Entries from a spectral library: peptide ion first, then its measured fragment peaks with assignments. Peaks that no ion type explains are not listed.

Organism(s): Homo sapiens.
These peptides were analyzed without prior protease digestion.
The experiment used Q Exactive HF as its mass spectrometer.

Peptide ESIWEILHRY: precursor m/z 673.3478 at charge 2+
110.072	6 H immonium
136.076	15 Y immonium
159.092	23 W immonium
173.129	4 internal-SI-CO
199.072	10 b2-H2O
199.181	2 internal-IL-CO
201.124	4 internal-SI
215.139	2 internal-EI-CO
217.082	11 b2
227.176	3 internal-IL
243.134	2 internal-EI
300.171	3 internal-IW
312.156	14 b3-H2O
316.130	10 internal-WE
330.166	8 b3
338.183	13 y2
429.215	4 internal-IWE
475.242	29 y3
498.236	8 b4-H2O
516.246	5 b4
573.807	3 b9-H2O^2
588.327	39 y4
627.277	8 b5-H2O
645.291	6 b5
701.412	47 y5
758.371	2 b6
812.444	4 y6-H2O
830.454	63 y6
999.511	11 y7-NH3
1016.533	100 y7
1129.614	19 y8
1164.621	11 b9
1216.650	7 y9
1345.694	83 prec
Probability correct: 99%